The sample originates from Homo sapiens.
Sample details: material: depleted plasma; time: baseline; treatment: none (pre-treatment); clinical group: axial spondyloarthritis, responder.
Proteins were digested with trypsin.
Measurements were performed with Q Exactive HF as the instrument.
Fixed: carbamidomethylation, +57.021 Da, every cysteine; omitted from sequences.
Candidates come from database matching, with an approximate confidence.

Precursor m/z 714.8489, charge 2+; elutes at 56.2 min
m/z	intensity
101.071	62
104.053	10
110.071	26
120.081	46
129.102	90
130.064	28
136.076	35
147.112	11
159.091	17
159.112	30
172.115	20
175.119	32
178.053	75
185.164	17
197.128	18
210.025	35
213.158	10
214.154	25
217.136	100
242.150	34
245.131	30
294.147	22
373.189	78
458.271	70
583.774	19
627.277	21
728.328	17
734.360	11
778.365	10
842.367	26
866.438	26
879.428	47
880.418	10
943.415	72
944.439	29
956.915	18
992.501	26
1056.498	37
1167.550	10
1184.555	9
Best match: MLQITNTGFEM(+15.99)K - 99%
Modifications: oxidation on M11
Chemical formula: C61H101N15O20S2
Monoisotopic mass: 1427.6789 Da
Precursor error: +3.1 ppm
Intensity explained: 52%
Backbone bonds with an ion: 8 of 11
Taxon: Homo sapiens
Identified fragments:
m/z 101.071: imm(Q)
m/z 104.053: imm(M)
m/z 120.081: imm(F)
m/z 129.102: y1-H2O
m/z 147.112: y1
m/z 217.136: a2
m/z 245.131: b2
m/z 294.147: y2
m/z 373.189: b3
m/z 583.774: y10-H2O^2+
m/z 627.277: y5
m/z 728.328: y6
m/z 778.365: y7-CH4SO
m/z 842.367: y7
m/z 943.415: y8
m/z 992.501: y9-CH4SO
m/z 1056.498: y9
m/z 1184.555: y10